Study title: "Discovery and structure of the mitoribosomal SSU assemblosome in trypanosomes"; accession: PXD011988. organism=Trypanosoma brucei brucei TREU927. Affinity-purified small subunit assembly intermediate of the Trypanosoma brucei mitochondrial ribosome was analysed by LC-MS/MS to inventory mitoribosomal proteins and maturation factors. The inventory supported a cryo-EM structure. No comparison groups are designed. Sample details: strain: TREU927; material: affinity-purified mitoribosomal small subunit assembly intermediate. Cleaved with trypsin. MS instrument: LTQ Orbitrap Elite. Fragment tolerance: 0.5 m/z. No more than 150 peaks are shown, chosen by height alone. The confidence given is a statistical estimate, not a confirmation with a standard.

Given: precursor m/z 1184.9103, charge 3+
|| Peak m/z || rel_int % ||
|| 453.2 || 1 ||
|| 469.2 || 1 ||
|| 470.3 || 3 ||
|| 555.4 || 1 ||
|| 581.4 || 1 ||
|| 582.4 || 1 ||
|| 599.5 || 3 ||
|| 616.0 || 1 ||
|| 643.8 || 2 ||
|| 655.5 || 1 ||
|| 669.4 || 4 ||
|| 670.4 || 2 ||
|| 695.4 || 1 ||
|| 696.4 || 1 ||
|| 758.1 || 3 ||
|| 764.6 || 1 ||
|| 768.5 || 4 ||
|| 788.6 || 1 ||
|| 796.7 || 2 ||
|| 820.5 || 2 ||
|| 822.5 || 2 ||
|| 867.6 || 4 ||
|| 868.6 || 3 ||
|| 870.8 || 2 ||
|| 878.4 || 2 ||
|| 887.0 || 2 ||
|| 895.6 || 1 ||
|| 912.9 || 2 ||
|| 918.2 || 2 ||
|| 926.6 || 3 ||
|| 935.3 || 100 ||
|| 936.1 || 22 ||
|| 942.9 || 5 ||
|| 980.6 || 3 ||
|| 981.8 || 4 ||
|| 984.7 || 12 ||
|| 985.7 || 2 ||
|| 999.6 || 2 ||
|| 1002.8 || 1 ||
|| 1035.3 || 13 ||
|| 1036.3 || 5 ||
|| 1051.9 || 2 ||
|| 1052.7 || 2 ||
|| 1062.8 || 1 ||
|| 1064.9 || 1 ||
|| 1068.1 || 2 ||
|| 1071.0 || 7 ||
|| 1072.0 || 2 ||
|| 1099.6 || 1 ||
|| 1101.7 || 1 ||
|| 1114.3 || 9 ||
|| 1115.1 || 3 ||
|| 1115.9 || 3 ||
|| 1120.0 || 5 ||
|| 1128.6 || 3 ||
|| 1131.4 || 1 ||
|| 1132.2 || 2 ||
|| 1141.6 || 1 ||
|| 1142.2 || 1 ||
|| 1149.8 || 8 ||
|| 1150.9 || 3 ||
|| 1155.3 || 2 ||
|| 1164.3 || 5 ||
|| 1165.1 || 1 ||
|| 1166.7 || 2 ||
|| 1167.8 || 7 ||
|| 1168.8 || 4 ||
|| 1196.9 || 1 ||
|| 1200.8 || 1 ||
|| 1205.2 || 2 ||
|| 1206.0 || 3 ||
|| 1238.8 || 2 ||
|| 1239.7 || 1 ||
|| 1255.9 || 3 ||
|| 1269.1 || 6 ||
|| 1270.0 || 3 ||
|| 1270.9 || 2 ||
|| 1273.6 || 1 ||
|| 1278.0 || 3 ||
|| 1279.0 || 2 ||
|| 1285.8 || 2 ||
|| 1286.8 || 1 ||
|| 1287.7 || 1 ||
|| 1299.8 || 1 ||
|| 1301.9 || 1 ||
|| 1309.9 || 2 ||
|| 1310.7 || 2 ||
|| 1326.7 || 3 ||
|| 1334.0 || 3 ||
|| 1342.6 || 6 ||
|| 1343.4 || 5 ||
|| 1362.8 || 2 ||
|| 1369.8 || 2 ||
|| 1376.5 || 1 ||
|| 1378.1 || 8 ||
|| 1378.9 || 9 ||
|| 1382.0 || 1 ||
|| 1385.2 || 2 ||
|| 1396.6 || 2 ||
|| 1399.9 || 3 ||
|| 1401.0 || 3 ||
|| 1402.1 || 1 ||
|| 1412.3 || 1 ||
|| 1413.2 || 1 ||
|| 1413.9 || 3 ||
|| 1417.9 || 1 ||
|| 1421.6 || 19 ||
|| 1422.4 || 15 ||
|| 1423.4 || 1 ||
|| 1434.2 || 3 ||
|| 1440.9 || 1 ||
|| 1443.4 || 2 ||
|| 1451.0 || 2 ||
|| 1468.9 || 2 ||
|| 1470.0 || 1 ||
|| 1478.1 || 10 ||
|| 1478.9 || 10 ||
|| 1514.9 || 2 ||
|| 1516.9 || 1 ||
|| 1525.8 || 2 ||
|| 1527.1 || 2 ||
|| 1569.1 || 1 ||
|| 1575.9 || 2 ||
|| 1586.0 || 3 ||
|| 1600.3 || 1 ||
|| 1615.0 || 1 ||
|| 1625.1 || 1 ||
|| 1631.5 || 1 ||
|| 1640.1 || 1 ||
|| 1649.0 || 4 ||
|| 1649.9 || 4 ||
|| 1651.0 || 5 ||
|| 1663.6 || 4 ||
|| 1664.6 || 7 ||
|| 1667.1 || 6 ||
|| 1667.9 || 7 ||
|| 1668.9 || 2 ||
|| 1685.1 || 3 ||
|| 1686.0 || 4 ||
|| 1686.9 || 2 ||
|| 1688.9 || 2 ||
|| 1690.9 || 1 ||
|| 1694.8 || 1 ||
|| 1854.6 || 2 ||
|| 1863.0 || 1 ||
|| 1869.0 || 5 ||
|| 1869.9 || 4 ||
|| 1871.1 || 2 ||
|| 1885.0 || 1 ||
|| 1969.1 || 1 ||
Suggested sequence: QVEEILSAEQQASATVPQEDNPHAIVVTDYDR (0.99)
Mods: none; Chemical formula: C151H238N42O57; Mass error: +2.1 ppm; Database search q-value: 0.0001; Organism: Trypanosoma brucei
Peaks accounted for:
mz,ion
669.4,y5
670.4,y5 M+1
768.5,y6
822.5,y14++
867.6,y7
868.6,y7 M+1
935.3,y16++
980.6,y8
984.7,y17++
1035.3,y18++
1114.3,y20++
1149.8,y21++
1285.8,y11
1286.8,y11 M+1
1326.7,b12
1399.9,y12
1401.0,y12 M+1
1421.6,y26++
1478.1,y27++
1514.9,y13
1586.0,b15
1869.0,y16
1869.9,y16 M+1